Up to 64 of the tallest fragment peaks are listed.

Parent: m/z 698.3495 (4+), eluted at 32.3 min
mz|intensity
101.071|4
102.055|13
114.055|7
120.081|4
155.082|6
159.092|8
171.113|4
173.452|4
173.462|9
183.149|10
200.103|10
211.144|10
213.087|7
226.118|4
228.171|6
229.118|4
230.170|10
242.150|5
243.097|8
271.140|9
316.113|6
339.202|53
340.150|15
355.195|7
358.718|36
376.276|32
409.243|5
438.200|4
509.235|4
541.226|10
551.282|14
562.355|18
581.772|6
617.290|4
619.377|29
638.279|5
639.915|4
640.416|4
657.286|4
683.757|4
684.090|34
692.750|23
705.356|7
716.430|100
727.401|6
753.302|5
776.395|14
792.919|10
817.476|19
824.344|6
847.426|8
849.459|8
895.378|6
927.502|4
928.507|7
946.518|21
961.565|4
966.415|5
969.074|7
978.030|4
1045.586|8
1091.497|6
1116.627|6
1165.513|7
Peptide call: [+42.0106]-AEPLQPDPGAAEDAAAQAVETPGWK[+229.1629]
Probability: 90%
Modifications: acetylation on the N-terminus and a TMT 6/10/11-plex tag on K25
Error: -0.8 ppm
Intensity explained: 69%
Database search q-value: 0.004
Protein match: Heme-binding protein 2 (HEBP2, Q9Y5Z4)
Position in protein: 2-26
Protein's organism: Homo sapiens
Precursor neutral mass: 2789.369 Da
Fragment assignments: {"Q immonium": 101.071, "E immonium": 102.055, "b1": 114.055, "internal PG": 155.082, "W immonium": 159.092, "internal AV": 171.113, "internal PL-CO": 183.149, "internal AQ": 200.103, "internal PL": 211.144, "internal PD": 213.087, "internal QP": 226.118, "internal VE": 229.118, "cleaved tag": 230.170, "internal LQ": 242.150, "b2": 243.097, "internal AAQ": 271.140, "internal AED": 316.113, "internal PLQ": 339.202, "b3": 340.150, "y4++": 358.718, "y1": 376.276, "y5++": 409.243, "internal QPDP": 438.200, "internal PDPGAA": 509.235, "internal PGAAED": 541.226, "internal PLQPD": 551.282, "y2": 562.355, "y3": 619.377, "y4": 716.430, "y5": 817.476, "y6-H2O": 928.507, "y6": 946.518, "y7": 1045.586, "y8": 1116.627}

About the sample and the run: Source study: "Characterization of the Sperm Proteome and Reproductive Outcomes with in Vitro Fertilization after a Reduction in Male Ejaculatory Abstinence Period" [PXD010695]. Derived from Homo sapiens. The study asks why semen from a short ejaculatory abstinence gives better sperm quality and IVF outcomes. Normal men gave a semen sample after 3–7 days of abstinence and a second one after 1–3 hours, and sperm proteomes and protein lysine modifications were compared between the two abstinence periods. Recorded for this sample: material: sperm from semen; clinical group: normal. Protease for the digest: trypsin. Instrument used: Orbitrap Fusion. Fragmentation used: HCD.